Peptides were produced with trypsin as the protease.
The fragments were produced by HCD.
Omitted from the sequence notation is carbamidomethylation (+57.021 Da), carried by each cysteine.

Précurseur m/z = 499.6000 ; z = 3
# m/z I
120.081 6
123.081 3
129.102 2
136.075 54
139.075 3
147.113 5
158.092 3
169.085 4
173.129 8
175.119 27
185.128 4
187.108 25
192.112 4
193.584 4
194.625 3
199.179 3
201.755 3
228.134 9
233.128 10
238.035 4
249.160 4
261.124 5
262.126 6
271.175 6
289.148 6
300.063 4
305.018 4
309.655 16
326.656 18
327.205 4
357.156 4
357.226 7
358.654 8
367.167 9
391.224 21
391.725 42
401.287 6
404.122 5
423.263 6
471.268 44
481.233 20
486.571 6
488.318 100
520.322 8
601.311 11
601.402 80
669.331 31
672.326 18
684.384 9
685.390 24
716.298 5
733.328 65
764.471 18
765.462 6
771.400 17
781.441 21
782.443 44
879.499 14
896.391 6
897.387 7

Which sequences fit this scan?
{"RTVNM[+15.9949]DYLSLLR": "almost certain, 99%"}

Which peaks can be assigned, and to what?
136.075,imm. Y
158.092,y1-NH3
175.119,y1
271.175,y2-NH3
309.655,b5^2+
357.226,b3
358.654,b6-NH3^2+
367.167,b6^2+
401.287,y3
471.268,b4
488.318,y4
601.402,y5
669.331,b6-CH4SO
716.298,b6-NH3
733.328,b6
764.471,y6
879.499,y7
896.391,b7
897.387,b7 13C

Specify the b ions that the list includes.
b3, b4, b5, b6 and b7.

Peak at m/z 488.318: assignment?
That peak, m/z 488.318, is y4: the last 4 residues (SLLR), charge 1+.

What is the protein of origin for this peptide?
Replication factor C subunit 1 (RFC1, P35251), residues 992 to 1003.

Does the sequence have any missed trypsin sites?
1 skipped, after R1.